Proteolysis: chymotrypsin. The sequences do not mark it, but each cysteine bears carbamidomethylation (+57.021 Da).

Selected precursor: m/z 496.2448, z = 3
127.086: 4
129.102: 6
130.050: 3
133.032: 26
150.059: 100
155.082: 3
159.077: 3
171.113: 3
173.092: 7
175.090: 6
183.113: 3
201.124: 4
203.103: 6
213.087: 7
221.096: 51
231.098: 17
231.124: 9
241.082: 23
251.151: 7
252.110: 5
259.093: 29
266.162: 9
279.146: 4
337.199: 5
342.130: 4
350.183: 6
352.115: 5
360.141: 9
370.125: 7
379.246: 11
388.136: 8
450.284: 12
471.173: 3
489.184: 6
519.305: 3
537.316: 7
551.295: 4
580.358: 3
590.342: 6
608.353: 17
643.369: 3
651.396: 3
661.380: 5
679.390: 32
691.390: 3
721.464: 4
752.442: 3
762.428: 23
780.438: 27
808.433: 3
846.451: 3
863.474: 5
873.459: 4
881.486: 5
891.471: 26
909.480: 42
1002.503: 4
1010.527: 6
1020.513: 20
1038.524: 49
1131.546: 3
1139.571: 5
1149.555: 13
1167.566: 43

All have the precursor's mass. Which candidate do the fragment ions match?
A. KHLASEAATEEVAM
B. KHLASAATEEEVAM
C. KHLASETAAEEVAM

B, namely KHLASAATEEEVAM. Series b and y, matched ions: 10 for A, 12 for B and 9 for C.

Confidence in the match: very strong
Matched peaks: 150.059 (y1) | 221.096 (y2) | 1038.524 (b10) | 1167.566 (b11) | 909.480 (b9) | 679.390 (b7) | 259.093 (internal-EE) | 780.438 (b8) | 891.471 (b9-H2O) | 762.428 (b8-H2O) | 241.082 (internal-EE-H2O) | 1020.513 (b10-H2O) | 608.353 (b6) | 231.098 (internal-TE) | 1149.555 (b11-H2O) | 450.284 (b4) | 379.246 (b3) | 360.141 (internal-TEE) | 266.162 (b2) | 388.136 (internal-EEE) | 370.125 (internal-EEE-H2O) | 173.092 (internal-AT) | 251.151 (internal-HL) | 537.316 (b5) | 213.087 (internal-TE-H2O) | 590.342 (b6-H2O) | 1010.527 (a10) | 489.184 (internal-TEEE) | 203.103 (internal-TE-CO) | 1139.571 (a11) | 661.380 (b7-H2O) | 881.486 (a9) | 342.130 (internal-TEE-H2O) | 580.358 (a6) | 159.077 (internal-AS) | 752.442 (a8) | 651.396 (a7) | 519.305 (b5-H2O) | 171.113 (internal-VA) | 155.082 (internal-AT-H2O)